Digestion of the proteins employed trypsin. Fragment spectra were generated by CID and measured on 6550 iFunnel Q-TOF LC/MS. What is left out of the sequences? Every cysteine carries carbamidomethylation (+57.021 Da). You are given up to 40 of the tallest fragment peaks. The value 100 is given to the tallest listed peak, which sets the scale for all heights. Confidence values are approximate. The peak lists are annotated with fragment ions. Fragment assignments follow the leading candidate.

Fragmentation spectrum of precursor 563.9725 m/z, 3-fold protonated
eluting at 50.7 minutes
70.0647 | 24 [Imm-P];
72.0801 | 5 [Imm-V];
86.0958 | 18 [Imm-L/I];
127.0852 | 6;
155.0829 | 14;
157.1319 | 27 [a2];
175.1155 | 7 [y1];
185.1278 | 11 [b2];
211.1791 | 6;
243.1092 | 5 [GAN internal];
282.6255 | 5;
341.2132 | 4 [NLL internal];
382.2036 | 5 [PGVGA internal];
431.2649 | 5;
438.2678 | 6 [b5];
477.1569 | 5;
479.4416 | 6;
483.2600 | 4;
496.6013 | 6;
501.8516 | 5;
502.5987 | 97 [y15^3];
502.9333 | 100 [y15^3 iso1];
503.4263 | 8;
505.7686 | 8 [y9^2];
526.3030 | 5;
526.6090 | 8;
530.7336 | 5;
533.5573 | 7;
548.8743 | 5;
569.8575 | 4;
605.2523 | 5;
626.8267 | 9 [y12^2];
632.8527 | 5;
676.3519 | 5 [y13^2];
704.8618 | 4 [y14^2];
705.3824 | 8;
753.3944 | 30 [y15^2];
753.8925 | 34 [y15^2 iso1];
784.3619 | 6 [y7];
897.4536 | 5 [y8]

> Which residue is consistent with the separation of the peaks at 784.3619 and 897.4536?
gap=113.0917; residue=leucine or isoleucine (L/I); residue mass=113.0841

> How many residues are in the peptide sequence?
17 residues long.

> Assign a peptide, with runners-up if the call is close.
IAPGVGANLLGQHSAER
Estimated confidence: confident, 99%